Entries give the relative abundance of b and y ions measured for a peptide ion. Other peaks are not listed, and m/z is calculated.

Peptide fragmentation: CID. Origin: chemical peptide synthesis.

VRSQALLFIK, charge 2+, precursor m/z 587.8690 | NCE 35
256.177	3	b2
260.197	13	y2
317.220	1	y5²⁺
328.198	3	b6²⁺
343.209	1	b3
352.739	1	y6²⁺
384.740	7	b7²⁺
407.265	20	y3
458.274	15	b8²⁺
460.284	1	y8²⁺
471.267	2	b4
514.816	3	b9²⁺
520.349	11	y4
538.335	4	y9²⁺
542.305	5	b5
633.433	2	y5
655.389	18	b6
704.471	3	y6
768.473	65	b7
832.529	2	y7
915.541	100	b8
919.561	14	y8
1028.625	67	b9

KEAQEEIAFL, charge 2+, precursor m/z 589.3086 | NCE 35
258.145	1	b2
279.170	38	y2
293.645	1	b5²⁺
329.182	4	b3
350.207	10	y3
358.167	1	b6²⁺
414.709	2	b7²⁺
450.227	12	b8²⁺
457.241	10	b4
463.292	6	y4
523.761	100	b9²⁺
586.283	1	b5
715.326	8	b6
721.377	4	y6
828.410	34	b7
849.435	1	y7
899.447	77	b8
920.472	1	y8
1046.515	21	b9
1049.515	1	y9

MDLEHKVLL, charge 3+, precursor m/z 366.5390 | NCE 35
132.102	3	y1
245.186	1	y2
247.075	3	b2
305.208	2	y5²⁺
313.634	1	b5²⁺
344.254	3	y3
360.159	1	b3
369.729	1	y6²⁺
377.681	1	b6²⁺
426.271	13	y7²⁺
427.215	7	b7²⁺
472.349	2	y4
483.758	100	b8²⁺
483.785	100	y8²⁺
489.201	1	b4
609.408	1	y5
626.260	1	b5
738.451	1	y6
754.355	1	b6
853.424	1	b7

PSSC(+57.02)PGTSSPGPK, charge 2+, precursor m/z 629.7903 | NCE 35
185.092	2	b2
244.166	1	y2
272.124	2	b3
301.187	1	y3
398.240	8	y4
414.217	16	y9²⁺
432.155	19	b4
485.272	7	y5
494.232	6	y10²⁺
529.208	10	b5
537.748	1	y11²⁺
572.304	7	y6
581.264	2	y12²⁺
586.229	1	b6
673.352	4	y7
687.277	1	b7
730.373	6	y8
774.309	1	b8
827.426	100	y9
861.341	2	b9
958.393	1	b10
987.456	9	y10
1015.415	1	b11
1074.488	16	y11
1112.468	1	b12
1161.521	7	y12

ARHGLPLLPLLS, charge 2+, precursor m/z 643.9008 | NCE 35
219.134	1	y2
228.146	1	b2
316.685	1	b6²⁺
332.218	1	y3
365.204	1	b3
373.227	1	b7²⁺
422.226	1	b4
429.271	33	y4
478.295	9	b9²⁺
530.332	1	y10²⁺
534.837	63	b10²⁺
535.310	63	b5
542.355	4	y5
591.380	100	b11²⁺
608.382	1	y11²⁺
632.363	1	b6
745.447	4	b7
752.492	13	y7
858.531	51	b8
865.576	1	y8
922.597	1	y9
955.584	1	b9
1059.656	2	y10
1068.668	3	b10
1181.752	1	b11

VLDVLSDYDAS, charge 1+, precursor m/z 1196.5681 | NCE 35
427.255	3	b4
455.177	1	y4
540.339	11	b5
570.204	1	y5
627.371	5	b6
657.236	6	y6
742.398	17	b7
770.320	10	y7
869.389	5	y8
905.461	39	b8
984.416	4	y9
1020.488	42	b9
1091.526	100	b10
1097.500	1	y10

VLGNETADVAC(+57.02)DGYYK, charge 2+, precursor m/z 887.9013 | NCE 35
270.181	1	b3
310.176	6	y2
384.224	3	b4
473.239	5	y3
488.216	1	y8²⁺
513.267	8	b5
530.261	17	y4
581.248	1	y10²⁺
614.314	5	b6
645.288	14	y5
685.352	7	b7
696.293	2	y12²⁺
753.314	5	y13²⁺
781.825	38	y14²⁺
800.378	18	b8
805.319	51	y6
838.367	15	y15²⁺
876.356	100	y7
899.447	11	b9
970.484	13	b10
975.424	38	y8
1090.451	63	y9
1130.515	5	b11
1161.488	54	y10
1245.542	11	b12
1262.536	56	y11
1302.563	3	b13
1391.578	15	y12
1465.626	9	b14
1505.621	3	y13
1562.643	21	y14
1628.690	5	b15
1675.727	1	y15

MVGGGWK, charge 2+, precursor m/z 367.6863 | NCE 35
147.113	1	y1
224.121	1	y4²⁺
231.116	45	b2
252.632	1	y5²⁺
288.138	1	b3
302.166	1	y6²⁺
333.192	1	y2
345.159	1	b4
390.214	1	y3
402.181	1	b5
447.235	2	y4
504.257	100	y5
588.260	1	b6
603.325	23	y6

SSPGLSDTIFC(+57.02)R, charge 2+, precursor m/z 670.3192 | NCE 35
272.124	1	b3
329.146	1	b4
335.150	1	y2
406.192	1	y6²⁺
442.230	2	b5
482.218	4	y3
506.250	1	y8²⁺
529.262	1	b6
583.287	100	y10²⁺
595.302	2	y4
626.803	1	y11²⁺
644.289	1	b7
696.350	2	y5
745.336	1	b8
811.377	3	y6
858.420	2	b9
898.409	8	y7
1005.489	1	b10
1011.493	1	y8
1068.514	1	y9
1165.519	2	b11
1165.567	2	y10

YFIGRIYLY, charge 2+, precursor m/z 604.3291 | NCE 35
182.081	19	y1
295.165	36	y2
311.139	56	b2
319.176	1	b5²⁺
375.719	1	b6²⁺
392.721	1	y6²⁺
424.223	11	b3
449.263	14	y7²⁺
457.250	35	b7²⁺
458.229	11	y3
481.245	1	b4
513.792	74	b8²⁺
522.797	4	y8²⁺
571.313	4	y4
637.346	11	b5
727.414	3	y5
750.430	30	b6
784.435	54	y6
897.519	100	y7
913.493	75	b7
1026.577	86	b8
1044.588	3	y8